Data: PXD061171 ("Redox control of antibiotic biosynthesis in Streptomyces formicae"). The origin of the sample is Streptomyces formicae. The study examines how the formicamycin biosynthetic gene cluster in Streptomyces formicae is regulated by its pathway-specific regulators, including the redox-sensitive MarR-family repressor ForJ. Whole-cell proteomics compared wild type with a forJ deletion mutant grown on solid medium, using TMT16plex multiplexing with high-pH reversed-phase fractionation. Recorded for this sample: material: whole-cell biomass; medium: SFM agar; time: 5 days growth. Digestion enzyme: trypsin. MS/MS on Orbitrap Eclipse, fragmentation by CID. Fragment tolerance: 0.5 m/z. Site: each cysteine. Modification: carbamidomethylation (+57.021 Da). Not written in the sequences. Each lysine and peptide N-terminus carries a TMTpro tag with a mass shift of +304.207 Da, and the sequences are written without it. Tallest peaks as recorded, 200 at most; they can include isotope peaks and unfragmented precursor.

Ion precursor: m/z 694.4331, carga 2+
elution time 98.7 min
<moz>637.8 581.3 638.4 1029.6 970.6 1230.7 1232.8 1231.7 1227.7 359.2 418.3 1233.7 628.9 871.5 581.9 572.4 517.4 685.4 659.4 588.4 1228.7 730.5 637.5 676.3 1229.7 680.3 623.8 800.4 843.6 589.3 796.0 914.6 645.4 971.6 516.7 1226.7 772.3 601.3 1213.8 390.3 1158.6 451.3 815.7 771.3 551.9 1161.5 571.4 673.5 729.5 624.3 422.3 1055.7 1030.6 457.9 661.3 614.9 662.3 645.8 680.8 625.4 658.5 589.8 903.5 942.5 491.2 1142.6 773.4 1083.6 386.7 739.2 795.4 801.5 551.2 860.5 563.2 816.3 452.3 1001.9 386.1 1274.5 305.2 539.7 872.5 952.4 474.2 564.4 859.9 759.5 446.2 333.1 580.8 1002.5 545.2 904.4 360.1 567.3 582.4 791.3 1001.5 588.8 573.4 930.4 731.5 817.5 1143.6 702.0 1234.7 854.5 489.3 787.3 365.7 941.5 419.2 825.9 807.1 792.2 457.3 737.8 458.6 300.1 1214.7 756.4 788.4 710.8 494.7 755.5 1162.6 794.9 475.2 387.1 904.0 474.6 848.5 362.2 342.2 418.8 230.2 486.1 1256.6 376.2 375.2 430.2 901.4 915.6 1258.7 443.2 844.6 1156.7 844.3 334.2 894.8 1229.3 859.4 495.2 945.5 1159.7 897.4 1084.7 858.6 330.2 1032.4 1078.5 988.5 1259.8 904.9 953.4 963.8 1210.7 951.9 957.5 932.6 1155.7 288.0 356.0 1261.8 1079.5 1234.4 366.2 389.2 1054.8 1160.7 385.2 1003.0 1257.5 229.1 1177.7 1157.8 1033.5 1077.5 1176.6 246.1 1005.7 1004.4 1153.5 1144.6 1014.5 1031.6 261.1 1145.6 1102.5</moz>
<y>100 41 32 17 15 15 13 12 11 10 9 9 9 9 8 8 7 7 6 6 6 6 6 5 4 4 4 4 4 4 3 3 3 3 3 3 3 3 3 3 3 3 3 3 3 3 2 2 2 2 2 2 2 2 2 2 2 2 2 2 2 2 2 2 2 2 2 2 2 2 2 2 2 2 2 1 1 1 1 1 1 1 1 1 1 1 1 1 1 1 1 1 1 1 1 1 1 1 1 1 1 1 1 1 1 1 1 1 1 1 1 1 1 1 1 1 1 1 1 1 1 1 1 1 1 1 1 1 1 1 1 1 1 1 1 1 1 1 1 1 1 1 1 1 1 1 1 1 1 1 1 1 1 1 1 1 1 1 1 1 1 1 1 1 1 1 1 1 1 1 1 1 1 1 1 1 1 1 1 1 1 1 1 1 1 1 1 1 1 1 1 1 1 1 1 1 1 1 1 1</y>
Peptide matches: {"LVAAALADLAR": 0.99}
Elemental formula: C56[13C]7H111N15[15N]2O17 | Calculated monoisotopic mass: 1386.8519 Da | Share of listed intensity explained: 22% | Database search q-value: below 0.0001 | Taxon: Streptomyces formicae | Residues whose order the peaks leave open: L9-A10
Peak labels: 359.2: y3, 360.1: y3 13C, 390.3: a1, 418.3: b1, 517.4: b2, 588.4: b3, 658.5: y6, 659.4: b4, 685.4: precursor-H2O^2, 729.5: y7, 730.5: b5, 731.5: b5 13C, 800.4: y8, 801.5: y8 13C, 843.6: b6, 871.5: y9, 872.5: y9 13C, 914.6: b7, 915.6: b7 13C, 970.6: y10, 971.6: y10 13C, 1029.6: b8, 1030.6: b8 13C, 1213.8: b10, 1214.7: b10 13C